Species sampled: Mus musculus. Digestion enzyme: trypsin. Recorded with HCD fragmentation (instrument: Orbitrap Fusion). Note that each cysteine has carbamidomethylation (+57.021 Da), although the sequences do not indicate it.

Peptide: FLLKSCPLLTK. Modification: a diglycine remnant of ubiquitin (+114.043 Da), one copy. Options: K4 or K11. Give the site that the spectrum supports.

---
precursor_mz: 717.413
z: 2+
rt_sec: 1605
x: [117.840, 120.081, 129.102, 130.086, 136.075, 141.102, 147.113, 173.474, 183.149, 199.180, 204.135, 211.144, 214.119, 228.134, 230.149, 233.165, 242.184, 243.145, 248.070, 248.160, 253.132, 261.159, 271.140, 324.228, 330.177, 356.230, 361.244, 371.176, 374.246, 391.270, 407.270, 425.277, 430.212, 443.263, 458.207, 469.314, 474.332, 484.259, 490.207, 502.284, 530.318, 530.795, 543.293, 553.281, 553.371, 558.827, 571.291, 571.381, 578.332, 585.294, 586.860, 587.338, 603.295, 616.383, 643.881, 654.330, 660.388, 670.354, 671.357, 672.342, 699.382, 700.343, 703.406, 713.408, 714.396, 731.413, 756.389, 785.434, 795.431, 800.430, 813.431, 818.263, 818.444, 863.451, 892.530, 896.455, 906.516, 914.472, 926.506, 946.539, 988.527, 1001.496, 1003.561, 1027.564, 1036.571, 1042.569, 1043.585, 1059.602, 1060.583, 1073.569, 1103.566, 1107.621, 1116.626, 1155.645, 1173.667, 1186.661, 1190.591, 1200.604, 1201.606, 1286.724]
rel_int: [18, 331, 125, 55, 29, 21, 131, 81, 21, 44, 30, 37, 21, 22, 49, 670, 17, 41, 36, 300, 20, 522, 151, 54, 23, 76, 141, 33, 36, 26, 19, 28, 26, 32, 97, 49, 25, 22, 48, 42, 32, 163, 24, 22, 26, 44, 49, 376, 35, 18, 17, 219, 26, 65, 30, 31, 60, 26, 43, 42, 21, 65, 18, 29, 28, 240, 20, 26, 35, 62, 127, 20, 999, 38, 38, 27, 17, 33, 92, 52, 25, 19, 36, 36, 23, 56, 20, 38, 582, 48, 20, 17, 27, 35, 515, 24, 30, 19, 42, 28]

Modification site K4, peptide FLLK(gg)SCPLLTK. Ion evidence (y2 at 248.160, y5 at 571.381 and y7 at 818.444) fits K4, not K11.

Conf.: 99%
What each peak is:
F immonium	120.081
y1-H2O	129.102
y1-NH3	130.086
y1	147.113
int PL-CO	183.149
int PL	211.144
y2-H2O	230.149
a2	233.165
int SC	248.070
y2	248.160
b2	261.159
int PLL	324.228
int K(gg)S	330.177
b3-H2O	356.230
y3	361.244
int CPL	371.176
b3	374.246
int PLLT	425.277
int LK(gg)S	443.263
int SCPL	458.207
int LLK(gg)	469.314
y4	474.332
int CPLL	484.259
int K(gg)SC	490.207
y8++	530.795
y5-H2O	553.371
y5	571.381
y9-H2O++	578.332
y9++	587.338
int LK(gg)SC	603.295
b4	616.383
y10++	643.881
y6-H2O	713.408
y6	731.413
y7-H2O	800.430
y7	818.444
b6	863.451
y8-H2O	1042.569
y8	1060.583
y9	1173.667
b9	1186.661